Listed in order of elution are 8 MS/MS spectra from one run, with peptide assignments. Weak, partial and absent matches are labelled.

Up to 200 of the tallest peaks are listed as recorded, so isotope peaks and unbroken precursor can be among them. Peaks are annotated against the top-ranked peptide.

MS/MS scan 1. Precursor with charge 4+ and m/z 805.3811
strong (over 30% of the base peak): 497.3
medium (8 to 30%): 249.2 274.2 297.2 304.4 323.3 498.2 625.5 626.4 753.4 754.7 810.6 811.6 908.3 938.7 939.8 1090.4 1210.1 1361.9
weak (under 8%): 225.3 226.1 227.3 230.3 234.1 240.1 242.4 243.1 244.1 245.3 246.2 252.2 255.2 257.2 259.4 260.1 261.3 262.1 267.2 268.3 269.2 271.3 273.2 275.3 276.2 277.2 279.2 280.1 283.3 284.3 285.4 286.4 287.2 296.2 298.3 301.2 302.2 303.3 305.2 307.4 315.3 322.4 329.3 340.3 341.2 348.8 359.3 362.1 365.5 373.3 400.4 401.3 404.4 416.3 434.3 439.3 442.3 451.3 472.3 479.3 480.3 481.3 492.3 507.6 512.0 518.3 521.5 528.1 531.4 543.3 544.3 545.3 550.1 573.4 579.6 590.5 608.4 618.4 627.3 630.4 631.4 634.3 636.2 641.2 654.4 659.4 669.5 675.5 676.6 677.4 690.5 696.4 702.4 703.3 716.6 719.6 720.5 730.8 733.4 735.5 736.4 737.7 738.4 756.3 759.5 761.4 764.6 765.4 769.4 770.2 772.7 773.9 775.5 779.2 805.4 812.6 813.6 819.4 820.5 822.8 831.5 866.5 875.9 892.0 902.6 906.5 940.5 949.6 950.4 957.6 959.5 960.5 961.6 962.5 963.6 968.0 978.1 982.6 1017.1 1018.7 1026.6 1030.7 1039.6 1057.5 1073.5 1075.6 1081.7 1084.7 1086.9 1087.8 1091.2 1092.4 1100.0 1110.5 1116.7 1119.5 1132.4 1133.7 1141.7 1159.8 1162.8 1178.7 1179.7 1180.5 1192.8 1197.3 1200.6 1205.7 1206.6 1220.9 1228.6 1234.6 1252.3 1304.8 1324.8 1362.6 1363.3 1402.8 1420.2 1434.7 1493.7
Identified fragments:
y3 400.4
y4 497.3
y4(2+) 249.2
y5 625.5
y6 753.4
y7 810.6
y8 938.7
b4 720.5
b7 1075.6
b8(2+) 754.7
b11(2+) 939.8
b14(2+) 1090.4
b19(2+) 1361.9
a2 521.5
y3 M+1 401.3
y4 M+1 498.2
y5 M+1 626.4
y7 M+1 811.6
Likeliest peptide: [iTRAQ8plex]-EDGNEED[Dehydrated]K[iTRAQ8plex]ENQGDETQGQQPPQR
Match confidence: 30%
Alternative assignments: [iTRAQ8plex]-ED[Dehydrated]GNEEDK[iTRAQ8plex]ENQGDETQGQQPPQR (confidence 20%); [iTRAQ8plex]-EDGNE[Dehydrated]EDK[iTRAQ8plex]ENQGDETQGQQPPQR (confidence 15%); [iTRAQ8plex]-EDGNEEDK[iTRAQ8plex]E[Dehydrated]NQGDETQGQQPPQR (confidence 5%)
Localization is not certain.

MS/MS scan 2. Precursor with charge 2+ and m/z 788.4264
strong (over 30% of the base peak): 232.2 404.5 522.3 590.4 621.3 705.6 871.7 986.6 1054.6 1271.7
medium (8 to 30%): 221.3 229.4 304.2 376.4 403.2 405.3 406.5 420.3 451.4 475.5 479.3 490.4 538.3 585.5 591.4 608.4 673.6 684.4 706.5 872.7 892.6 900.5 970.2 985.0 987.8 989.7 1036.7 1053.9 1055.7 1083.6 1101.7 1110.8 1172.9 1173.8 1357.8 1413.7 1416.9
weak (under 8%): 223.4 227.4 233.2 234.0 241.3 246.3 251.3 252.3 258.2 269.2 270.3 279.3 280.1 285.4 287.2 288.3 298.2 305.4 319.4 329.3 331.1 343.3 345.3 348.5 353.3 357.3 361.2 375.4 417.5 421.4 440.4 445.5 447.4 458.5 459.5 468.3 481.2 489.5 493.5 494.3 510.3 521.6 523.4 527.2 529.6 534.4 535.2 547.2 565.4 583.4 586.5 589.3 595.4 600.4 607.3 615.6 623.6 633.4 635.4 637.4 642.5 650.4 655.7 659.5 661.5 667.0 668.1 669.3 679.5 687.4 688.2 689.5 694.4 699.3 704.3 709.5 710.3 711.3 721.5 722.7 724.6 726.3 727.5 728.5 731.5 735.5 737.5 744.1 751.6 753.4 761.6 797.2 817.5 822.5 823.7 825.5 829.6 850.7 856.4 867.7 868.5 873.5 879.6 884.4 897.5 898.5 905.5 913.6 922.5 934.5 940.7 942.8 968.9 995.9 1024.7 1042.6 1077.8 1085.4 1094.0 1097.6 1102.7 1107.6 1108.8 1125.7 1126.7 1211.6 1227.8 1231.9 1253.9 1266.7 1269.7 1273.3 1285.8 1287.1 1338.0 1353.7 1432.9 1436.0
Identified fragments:
y1 451.4
y2 522.3
y3 637.4
y5 871.7
y6 986.6
y7 1101.7
y8 1172.9
b1 404.5
b2 475.5
b3 590.4
b4 705.6
b7 1054.6
b8 1125.7
y7-H2O 1083.6
b4-H2O 687.4
b7-H2O 1036.7
b8-H2O 1107.6
a1 376.4
b1 M+1 405.3
y2 M+1 523.4
b3 M+1 591.4
b4 M+1 706.5
y5 M+1 872.7
y6 M+1 987.8
b7 M+1 1055.7
y7 M+1 1102.7
b8 M+1 1126.7
y8 M+1 1173.8
Likeliest peptide: [iTRAQ8plex]-VADN[Deamidated]SFDAK[iTRAQ8plex]
Match confidence: 99%
Alternative assignments: none in contention

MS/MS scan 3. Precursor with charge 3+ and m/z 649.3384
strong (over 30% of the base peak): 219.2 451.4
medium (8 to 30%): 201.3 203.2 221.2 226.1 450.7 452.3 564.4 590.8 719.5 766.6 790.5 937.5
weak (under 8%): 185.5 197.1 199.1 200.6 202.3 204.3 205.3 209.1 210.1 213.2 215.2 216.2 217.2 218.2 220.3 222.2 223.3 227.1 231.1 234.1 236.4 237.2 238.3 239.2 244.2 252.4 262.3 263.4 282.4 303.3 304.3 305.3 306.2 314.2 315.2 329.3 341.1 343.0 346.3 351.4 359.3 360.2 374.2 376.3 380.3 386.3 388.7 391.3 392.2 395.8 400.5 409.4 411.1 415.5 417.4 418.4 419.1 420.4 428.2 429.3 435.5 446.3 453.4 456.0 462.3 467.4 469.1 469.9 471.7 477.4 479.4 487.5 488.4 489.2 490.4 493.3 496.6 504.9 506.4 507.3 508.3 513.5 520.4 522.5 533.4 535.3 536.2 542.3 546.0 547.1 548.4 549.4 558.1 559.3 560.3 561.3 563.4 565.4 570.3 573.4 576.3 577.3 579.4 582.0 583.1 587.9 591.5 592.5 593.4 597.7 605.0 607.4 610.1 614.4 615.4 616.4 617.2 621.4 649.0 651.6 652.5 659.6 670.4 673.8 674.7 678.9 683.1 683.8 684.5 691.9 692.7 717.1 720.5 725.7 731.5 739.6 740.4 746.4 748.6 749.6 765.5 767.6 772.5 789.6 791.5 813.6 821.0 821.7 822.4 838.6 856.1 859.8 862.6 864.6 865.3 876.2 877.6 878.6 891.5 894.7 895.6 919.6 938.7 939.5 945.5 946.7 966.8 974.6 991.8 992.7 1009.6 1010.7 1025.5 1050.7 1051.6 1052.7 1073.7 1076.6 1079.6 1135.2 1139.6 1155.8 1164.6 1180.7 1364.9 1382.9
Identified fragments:
y1 451.4
y1(2+) 226.1
y2 564.4
y3 651.6
y4 766.6
y5 895.6
y6 1009.6
b1 420.4
b2 477.4
b3 591.5
b4 719.5
b5 790.5
b6 937.5
b8(2+) 590.8
b10(2+) 691.9
y5-H2O 877.6
y1 M+1 452.3
y2 M+1 565.4
b3 M+1 592.5
b4 M+1 720.5
y4 M+1 767.6
b5 M+1 791.5
y5-H2O M+1 878.6
b6 M+1 938.7
y6 M+1 1010.7
Likeliest peptide: [iTRAQ8plex]-N[Deamidated]GNQAFNEDSLK[iTRAQ8plex]
Match confidence: 98%
Alternative assignments: none in contention

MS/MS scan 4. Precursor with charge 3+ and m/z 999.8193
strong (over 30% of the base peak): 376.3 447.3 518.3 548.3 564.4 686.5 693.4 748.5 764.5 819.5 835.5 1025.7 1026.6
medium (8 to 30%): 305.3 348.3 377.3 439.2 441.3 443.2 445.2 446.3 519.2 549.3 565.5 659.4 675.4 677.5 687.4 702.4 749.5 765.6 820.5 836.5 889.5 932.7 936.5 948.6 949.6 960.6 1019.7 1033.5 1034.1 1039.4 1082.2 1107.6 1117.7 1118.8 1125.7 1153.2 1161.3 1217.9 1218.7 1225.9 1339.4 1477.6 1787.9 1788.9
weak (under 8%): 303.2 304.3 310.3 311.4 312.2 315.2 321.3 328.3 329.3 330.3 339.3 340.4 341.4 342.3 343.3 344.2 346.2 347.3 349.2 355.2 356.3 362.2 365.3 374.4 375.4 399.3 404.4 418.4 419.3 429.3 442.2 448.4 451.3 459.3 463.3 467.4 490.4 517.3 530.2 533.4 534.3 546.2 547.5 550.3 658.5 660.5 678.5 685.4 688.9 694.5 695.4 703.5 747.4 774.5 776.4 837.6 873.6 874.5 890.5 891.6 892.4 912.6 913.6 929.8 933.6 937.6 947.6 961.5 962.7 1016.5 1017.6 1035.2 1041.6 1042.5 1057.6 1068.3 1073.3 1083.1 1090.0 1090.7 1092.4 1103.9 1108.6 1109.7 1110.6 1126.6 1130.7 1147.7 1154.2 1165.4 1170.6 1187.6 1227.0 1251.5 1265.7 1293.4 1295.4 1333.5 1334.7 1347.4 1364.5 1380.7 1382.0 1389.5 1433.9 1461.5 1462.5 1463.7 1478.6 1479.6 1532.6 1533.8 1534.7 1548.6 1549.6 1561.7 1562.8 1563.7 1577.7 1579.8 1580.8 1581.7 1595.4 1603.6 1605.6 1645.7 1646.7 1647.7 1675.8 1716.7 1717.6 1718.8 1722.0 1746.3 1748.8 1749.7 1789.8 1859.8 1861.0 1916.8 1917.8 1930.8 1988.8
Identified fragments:
y1 451.3
y2 564.4
y3 693.4
y4 764.5
y5 835.5
y6 948.6
y7 1019.7
y8 1147.7
b1 376.3
b2 447.3
b3 518.3
b5 686.5
b7 912.6
b8 1041.6
b9 1170.6
b10(2+) 659.4
b12 1561.7
b16(2+) 1025.7
b17(2+) 1082.2
b18(2+) 1117.7
b19(2+) 1153.2
b20(2+) 1217.9
y3-H2O 675.4
y4-NH3 747.4
y8-NH3 1130.7
b2-H2O 429.3
a1 348.3
a2 419.3
b1 M+1 377.3
b2 M+1 448.4
b3 M+1 519.2
y2 M+1 565.5
b5 M+1 687.4
y3 M+1 694.5
y4 M+1 765.6
y5 M+1 836.5
b7 M+1 913.6
y6 M+1 949.6
b12 M+1 1562.8
Likeliest peptide: [iTRAQ8plex]-AAAPAPEEEM[Oxidation]DEC[Carbamidomethyl]EQALAAEP[Oxidation]K[iTRAQ8plex]
Match confidence: 30%
Alternative assignments: [iTRAQ8plex]-AAAPAP[Oxidation]EEEMDEC[Carbamidomethyl]EQALAAEP[Oxidation]K[iTRAQ8plex] (confidence 5%)
Localization is not certain.

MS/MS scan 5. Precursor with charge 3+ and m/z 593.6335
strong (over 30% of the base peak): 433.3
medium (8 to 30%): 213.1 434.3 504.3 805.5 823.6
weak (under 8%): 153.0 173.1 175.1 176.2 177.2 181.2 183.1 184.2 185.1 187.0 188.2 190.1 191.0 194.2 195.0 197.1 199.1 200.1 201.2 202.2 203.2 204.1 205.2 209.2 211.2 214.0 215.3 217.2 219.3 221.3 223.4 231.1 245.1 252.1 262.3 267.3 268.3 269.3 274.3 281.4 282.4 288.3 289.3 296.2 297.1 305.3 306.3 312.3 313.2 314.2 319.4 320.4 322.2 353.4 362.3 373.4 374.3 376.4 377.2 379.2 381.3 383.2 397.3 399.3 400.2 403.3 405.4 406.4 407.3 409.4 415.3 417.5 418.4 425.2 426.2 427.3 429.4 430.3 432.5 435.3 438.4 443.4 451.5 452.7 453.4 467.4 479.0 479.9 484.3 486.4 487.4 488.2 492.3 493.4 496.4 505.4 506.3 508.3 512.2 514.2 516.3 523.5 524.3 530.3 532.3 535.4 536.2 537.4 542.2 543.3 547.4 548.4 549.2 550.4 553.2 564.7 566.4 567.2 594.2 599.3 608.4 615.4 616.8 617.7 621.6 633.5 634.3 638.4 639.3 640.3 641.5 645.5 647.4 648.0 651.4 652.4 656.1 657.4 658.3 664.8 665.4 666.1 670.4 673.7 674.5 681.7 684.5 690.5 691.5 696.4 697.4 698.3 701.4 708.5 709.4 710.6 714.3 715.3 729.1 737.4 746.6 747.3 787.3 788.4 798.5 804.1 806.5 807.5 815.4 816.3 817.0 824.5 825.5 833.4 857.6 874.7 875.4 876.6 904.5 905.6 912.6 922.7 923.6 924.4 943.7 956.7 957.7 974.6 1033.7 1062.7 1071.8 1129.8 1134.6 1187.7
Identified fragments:
y1 175.1
y2 288.3
y4 504.3
y5 651.4
y6 708.5
y7 805.5
y8 904.5
b1 433.3
b3 645.5
y6-H2O 690.5
b5-H2O 857.6
a1 405.4
b1 M+1 434.3
y4 M+1 505.4
y5 M+1 652.4
y6-H2O M+1 691.5
y6 M+1 709.4
y7 M+1 806.5
y8 M+1 905.6
Likeliest peptide: [iTRAQ8plex]-QPDTEVD[Dehydrated]GFSELR
Match confidence: 40%
Alternative assignments: [iTRAQ8plex]-QPDT[Dehydrated]EVDGFSELR (confidence 20%); [iTRAQ8plex]-QPDTE[Dehydrated]VDGFSELR (confidence 15%)
Localization is not certain.

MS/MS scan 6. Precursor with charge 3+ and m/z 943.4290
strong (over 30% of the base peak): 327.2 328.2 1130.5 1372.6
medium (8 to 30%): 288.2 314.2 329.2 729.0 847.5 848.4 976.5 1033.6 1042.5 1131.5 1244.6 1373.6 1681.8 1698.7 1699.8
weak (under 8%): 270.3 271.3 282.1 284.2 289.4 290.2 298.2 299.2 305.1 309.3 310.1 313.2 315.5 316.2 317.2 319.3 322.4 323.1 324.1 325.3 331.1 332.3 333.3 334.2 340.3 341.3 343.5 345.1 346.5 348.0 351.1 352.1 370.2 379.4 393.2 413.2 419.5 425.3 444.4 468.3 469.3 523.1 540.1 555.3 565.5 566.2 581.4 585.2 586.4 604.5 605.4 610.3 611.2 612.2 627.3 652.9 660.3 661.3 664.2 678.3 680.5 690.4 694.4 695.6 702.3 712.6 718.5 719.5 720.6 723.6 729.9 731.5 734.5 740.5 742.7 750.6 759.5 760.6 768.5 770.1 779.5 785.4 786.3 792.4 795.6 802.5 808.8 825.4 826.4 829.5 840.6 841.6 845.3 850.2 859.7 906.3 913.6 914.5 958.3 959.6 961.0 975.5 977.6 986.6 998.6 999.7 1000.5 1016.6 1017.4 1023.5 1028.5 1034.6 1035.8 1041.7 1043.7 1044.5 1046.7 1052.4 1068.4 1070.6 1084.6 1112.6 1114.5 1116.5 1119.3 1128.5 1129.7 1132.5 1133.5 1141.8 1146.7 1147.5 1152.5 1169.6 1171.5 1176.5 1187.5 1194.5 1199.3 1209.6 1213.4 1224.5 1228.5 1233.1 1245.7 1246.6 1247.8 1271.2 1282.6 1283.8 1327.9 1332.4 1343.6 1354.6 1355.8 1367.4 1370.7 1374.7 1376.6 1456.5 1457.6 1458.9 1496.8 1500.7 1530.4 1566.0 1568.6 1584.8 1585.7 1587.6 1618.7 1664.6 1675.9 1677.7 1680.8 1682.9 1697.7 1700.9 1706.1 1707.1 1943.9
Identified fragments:
y2 288.2
y4 444.4
y5 604.5
y6 718.5
y7 847.5
y8 976.5
y9 1033.6
y10 1130.5
y13(2+) 729.0
b1 468.3
b2 581.4
b3 695.6
b4 913.6
b5 1042.5
b6 1129.7
b8 1372.6
b11 1698.7
b19(2+) 1271.2
y2-H2O 270.3
y5-H2O 586.4
y11 or b7 1244.6
y15-H2O or b11-NH3 1681.8
y5 M+1 605.4
y6 M+1 719.5
b4 M+1 914.5
y8 M+1 977.6
y9 M+1 1034.6
y10 M+1 1131.5
b8 M+1 1373.6
Likeliest peptide: [iTRAQ8plex]-YLNW[Dioxidation]ESDQPDNPGEENC[Carbamidomethyl]GVIR
Match confidence: 90%
Alternative assignments: none in contention

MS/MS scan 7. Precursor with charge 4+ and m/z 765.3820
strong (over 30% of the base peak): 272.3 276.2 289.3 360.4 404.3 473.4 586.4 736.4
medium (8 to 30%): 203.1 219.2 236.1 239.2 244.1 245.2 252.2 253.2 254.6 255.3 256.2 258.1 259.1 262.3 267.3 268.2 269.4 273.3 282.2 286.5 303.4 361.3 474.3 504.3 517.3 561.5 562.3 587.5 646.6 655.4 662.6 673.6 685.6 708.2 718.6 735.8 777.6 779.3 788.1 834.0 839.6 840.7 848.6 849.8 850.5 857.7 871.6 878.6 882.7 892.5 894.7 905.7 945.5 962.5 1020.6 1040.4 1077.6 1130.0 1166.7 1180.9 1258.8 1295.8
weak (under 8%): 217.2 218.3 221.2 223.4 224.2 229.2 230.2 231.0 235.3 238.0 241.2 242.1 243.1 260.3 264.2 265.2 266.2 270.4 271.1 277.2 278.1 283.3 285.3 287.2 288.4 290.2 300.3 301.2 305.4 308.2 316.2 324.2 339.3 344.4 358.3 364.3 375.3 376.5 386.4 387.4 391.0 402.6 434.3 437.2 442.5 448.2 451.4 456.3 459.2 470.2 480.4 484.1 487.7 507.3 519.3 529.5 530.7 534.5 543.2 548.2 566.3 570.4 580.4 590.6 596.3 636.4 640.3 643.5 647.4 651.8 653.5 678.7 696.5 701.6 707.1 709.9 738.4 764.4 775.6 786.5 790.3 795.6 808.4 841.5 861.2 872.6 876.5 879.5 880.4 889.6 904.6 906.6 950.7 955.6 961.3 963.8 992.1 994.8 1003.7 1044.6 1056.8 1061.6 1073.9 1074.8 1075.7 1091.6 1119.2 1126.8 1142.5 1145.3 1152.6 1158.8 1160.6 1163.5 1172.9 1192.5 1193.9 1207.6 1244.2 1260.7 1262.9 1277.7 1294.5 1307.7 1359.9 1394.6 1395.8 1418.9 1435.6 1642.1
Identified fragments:
y2 289.3
y3 360.4
y4 473.4
y5 586.4
y6 685.6
y7 786.5
y8 857.7
y17(2+) 882.7
y20(2+) 1077.6
b1 404.3
b2 517.3
b4 848.6
b5 905.7
b6 1020.6
b8 1295.8
y2-NH3 272.3
y8-H2O 839.6
y3 M+1 361.3
y4 M+1 474.3
y5 M+1 587.5
y8-H2O M+1 840.7
b5 M+1 906.6
Likeliest peptide: [iTRAQ8plex]-VLW[Dioxidation]LGDC[Carbamidomethyl]DVTDSGC[Carbamidomethyl]SSLATVLLANR
Match confidence: 90%
Alternative assignments: none in contention

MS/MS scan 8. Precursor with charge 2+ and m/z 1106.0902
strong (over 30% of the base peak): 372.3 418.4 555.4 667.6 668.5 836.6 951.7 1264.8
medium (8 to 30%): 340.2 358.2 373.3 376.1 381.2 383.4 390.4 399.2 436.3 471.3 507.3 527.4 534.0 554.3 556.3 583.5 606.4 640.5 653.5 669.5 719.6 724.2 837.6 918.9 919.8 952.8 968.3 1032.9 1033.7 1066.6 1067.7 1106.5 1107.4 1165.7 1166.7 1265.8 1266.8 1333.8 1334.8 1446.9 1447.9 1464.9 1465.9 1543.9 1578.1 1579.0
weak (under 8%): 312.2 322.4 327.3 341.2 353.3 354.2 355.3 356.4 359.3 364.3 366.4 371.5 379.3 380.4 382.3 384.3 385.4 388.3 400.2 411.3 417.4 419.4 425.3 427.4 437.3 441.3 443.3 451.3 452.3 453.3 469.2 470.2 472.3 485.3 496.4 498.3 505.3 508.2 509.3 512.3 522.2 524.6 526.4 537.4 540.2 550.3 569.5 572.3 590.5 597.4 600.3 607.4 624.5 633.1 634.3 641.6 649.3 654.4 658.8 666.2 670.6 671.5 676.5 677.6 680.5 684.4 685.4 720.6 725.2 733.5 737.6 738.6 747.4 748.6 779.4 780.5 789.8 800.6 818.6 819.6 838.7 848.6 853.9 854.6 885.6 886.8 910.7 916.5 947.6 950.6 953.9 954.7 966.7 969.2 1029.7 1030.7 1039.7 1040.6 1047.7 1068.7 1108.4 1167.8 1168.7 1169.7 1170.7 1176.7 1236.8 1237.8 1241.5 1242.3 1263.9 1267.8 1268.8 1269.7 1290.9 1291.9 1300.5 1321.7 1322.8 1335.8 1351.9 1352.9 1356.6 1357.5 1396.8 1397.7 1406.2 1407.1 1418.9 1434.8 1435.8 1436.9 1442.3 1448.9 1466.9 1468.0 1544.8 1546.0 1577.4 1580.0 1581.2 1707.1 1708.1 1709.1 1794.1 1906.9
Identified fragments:
y3 376.1
y4 505.3
y5 634.3
y6 747.4
y8 947.6
y14 1543.9
b1 418.4
b2 555.4
b3 668.5
b5 836.6
b6 951.7
b7 1066.6
b8 1165.7
b8(2+) 583.5
b9 1264.8
b10 1351.9
b11 1464.9
b12 1578.1
b13 1707.1
b15(2+) 968.3
y3-H2O 358.2
b2-H2O 537.4
b5-H2O 818.6
b10-H2O 1333.8
b10-H2O(2+) 667.6
a1 390.4
a2 527.4
a3 640.5
a4 737.6
b11-H2O or y13 1446.9
b1 M+1 419.4
b2 M+1 556.3
b3 M+1 669.5
b5 M+1 837.6
b6 M+1 952.8
b7 M+1 1067.7
b8 M+1 1166.7
b9 M+1 1265.8
b10-H2O M+1 1334.8
b10 M+1 1352.9
b11 M+1 1465.9
y14 M+1 1544.8
b12 M+1 1579.0
b13 M+1 1708.1
Likeliest peptide: [iTRAQ8plex]-LHLPADDVVSIIEEVEE
Match confidence: 99%
Alternative assignments: none in contention

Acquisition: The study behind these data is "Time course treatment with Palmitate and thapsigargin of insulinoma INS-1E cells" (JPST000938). Sample origin: Rattus rattus. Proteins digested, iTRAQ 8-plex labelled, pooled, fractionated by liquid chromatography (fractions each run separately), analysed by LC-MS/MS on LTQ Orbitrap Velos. Cleaved with trypsin. Recorded with CID fragmentation (instrument: LTQ Orbitrap Velos). MS2 resolution: low (0.5 m/z tolerance).